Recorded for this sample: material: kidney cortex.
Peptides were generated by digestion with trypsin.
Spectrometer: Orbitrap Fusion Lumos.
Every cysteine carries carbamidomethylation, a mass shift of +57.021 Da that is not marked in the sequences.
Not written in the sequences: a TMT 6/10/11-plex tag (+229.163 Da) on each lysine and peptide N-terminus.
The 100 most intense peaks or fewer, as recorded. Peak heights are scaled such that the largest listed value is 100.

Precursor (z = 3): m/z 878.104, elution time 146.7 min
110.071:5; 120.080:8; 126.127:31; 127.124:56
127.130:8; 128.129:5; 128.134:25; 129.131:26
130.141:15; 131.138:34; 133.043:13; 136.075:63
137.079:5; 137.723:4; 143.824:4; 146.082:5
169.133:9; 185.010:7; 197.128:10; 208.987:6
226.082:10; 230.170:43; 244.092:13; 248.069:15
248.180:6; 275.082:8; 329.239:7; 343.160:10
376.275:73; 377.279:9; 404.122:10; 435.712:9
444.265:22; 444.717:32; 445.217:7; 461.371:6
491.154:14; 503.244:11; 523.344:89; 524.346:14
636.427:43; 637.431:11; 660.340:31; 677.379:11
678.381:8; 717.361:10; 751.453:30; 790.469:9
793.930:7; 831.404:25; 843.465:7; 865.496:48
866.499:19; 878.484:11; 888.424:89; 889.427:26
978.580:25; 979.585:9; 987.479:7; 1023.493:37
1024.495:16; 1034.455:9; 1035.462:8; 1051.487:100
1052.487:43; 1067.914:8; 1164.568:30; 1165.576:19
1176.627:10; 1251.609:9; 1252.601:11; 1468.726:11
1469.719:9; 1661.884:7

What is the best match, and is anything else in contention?
VDTDGNGYISCNELNDLFK
Assignment confidence: 99%
Could also be: none

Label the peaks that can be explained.
376.275 [y1] | 523.344 [y2] | 636.427 [y3] | 751.453 [y4] | 865.496 [y5] | 978.580 [y6] | 1468.726 [y10] | 329.239 [b1] | 444.265 [b2] | 660.340 [b4] | 717.361 [b5] | 831.404 [b6] | 888.424 [b7] | 1051.487 [b8] | 1164.568 [b9] | 1251.609 [b10] | 1034.455 [b8-NH3] | 1023.493 [a8] | 226.082 [internal NE-H2O] | 244.092 [internal NE] | 248.069 [internal SC] | 275.082 [internal CN] | 343.160 [internal LND] | 404.122 [internal CNE] | 491.154 [internal SCNE] | 120.080 [imm(F)] | 133.043 [imm(C(cam))] | 136.075 [imm(Y)] | 230.170 [tag ion] | 126.127 [tag reporter] | 127.124 [tag reporter] | 127.130 [tag reporter] | 128.129 [tag reporter] | 128.134 [tag reporter] | 129.131 [tag reporter] | 130.141 [tag reporter] | 131.138 [tag reporter] | 137.079 [imm(Y) 13C] | 377.279 [y1 13C] | 524.346 [y2 13C] | 637.431 [y3 13C] | 866.499 [y5 13C] | 889.427 [b7 13C] | 979.585 [y6 13C] | 1024.495 [a8 13C] | 1035.462 [b8-NH3 13C] | 1052.487 [b8 13C] | 1165.576 [b9 13C] | 1469.719 [y10 13C]

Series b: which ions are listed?
b1, b2, b4, b5, b6, b7, b8, b9 and b10.

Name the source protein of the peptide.
Lymphocyte cytosolic protein 1 (LCP1, A0ABI7ZKA3), residues 145 to 163.

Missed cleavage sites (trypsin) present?
No.